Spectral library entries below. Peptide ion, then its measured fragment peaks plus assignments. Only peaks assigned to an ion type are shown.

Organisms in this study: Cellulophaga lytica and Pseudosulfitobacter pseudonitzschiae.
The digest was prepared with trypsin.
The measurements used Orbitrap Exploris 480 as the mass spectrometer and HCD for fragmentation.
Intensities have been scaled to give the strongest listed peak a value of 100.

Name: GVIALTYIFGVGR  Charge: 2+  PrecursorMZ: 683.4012
129.102 11 a2+
157.097 9 b2+
157.134 3 int IA-CO
175.120 4 y1+
185.128 9 int IA
232.140 8 y2+
270.181 40 b3+
298.213 2 int IAL
313.224 10 a4+
331.209 3 y3+
341.219 34 b4+
388.230 18 y4+
426.307 5 a5+
454.303 5 b5+
504.283 3 y9-H2O++
518.269 2 y5-NH3+
535.299 31 y5+
537.335 3 b6-H2O+
539.805 3 y10-H2O++
555.345 3 b6+
596.344 3 y11-H2O++
648.383 33 y6+
700.409 4 b7-H2O+
811.447 50 y7+
894.485 2 y8-H2O+
912.494 100 y8+
1007.574 4 y9-H2O+
1025.578 54 y9+
1078.601 5 y10-H2O+
1096.616 51 y10+
1209.695 8 y11+
ID confidence: confident

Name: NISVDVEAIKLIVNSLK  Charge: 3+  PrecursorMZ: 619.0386
129.102 5 y1-H2O+
147.114 6 y1+
159.113 9 int SV-CO
187.108 7 int SV
200.140 100 a2+
215.103 5 int VD
228.134 16 b2+
302.136 11 int SVD
401.201 5 int SVDV
457.804 4 y8++
461.272 7 y4+
560.341 4 y5+
614.384 4 y11++
663.925 7 y12++
673.424 7 y6+
721.435 28 y13++
770.969 13 y14++
771.474 14 y14++ 13C
786.509 14 y7+
814.485 81 y15++
914.607 15 y8+
1027.693 9 y9+
1098.727 12 y10+
1227.780 9 y11+
ID confidence: confident